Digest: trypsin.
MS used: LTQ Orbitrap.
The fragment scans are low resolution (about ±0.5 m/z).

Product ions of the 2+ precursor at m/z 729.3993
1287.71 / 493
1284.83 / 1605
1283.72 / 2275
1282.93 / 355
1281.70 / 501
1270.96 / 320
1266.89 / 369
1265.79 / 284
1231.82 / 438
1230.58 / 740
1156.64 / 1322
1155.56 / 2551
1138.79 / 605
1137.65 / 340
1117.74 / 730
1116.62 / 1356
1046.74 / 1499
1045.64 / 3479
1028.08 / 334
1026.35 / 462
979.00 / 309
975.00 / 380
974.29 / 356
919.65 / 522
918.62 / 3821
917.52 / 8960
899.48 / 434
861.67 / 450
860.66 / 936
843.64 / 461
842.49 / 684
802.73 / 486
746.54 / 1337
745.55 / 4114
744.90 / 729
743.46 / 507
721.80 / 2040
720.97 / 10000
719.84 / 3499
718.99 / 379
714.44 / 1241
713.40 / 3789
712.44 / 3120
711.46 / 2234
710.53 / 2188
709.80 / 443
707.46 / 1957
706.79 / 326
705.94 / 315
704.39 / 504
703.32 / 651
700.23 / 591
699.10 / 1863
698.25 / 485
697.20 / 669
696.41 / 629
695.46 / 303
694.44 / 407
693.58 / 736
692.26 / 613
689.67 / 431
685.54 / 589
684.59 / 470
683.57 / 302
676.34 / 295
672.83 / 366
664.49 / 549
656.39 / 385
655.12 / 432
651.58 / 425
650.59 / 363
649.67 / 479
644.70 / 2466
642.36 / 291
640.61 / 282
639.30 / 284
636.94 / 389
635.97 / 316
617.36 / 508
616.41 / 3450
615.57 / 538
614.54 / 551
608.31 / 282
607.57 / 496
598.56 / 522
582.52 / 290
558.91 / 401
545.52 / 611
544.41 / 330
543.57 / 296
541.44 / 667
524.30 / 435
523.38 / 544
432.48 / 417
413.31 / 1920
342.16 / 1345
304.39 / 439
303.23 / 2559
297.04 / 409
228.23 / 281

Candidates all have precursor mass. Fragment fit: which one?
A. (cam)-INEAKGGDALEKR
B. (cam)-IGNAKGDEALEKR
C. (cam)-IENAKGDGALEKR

Select B ((cam)-IGNAKGDEALEKR). b and y ions that find a matching peak: 11 for A, 26 for B and 11 for C.

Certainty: 90%
Annotated peaks:
917.52 y8
745.55 y6
918.62 y8 13C
713.40 b7
1045.64 y9
616.41 y5
303.23 y2
1155.56 b11
644.70 y12^2
1283.72 b12
413.31 b4
1284.83 b12 13C
1046.74 y9 13C
1116.62 y10
342.16 b3
746.54 y6 13C
1156.64 b11 13C
714.44 b7 13C
860.66 y7
1117.74 y10 13C
541.44 b5
696.41 b7-NH3
545.52 y4
617.36 y5 13C
1287.71 y12
861.67 y7 13C
899.48 y8-H2O
1137.65 b11-H2O
228.23 b2